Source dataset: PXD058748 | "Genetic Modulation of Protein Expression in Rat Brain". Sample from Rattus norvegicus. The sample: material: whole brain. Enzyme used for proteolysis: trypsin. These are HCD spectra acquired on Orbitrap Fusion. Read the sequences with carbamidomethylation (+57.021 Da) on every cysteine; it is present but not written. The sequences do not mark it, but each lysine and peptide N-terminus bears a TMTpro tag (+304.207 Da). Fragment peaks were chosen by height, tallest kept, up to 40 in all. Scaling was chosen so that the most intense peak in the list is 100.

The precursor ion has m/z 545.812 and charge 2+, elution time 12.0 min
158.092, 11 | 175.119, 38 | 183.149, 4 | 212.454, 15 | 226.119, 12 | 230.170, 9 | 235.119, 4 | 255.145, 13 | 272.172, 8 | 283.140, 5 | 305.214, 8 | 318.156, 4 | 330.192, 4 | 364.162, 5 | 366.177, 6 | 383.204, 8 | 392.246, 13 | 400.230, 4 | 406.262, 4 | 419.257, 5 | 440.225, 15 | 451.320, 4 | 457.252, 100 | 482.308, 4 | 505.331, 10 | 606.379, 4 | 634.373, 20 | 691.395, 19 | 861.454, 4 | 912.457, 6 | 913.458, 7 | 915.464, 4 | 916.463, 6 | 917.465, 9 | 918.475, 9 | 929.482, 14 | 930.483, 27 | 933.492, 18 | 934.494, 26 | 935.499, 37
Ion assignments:
- y1, 175.119
- y3, 400.230
- y4, 457.252
- b1, 392.246
- b2, 505.331
- b3, 634.373
- b4, 691.395
- y1-NH3, 158.092
- y3-NH3, 383.204
- y4-NH3, 440.225
- a3, 606.379
- internal-PQ, 226.119
- internal-GPQ, 283.140
- cleaved tag, 305.214
Call: SLEGPQR
ID confidence: 0.95
Calculated mass: 1089.6103 Da
Intensity explained: 51%
Neutral mass: 1089.609 Da
Order taken from the database: P5-Q6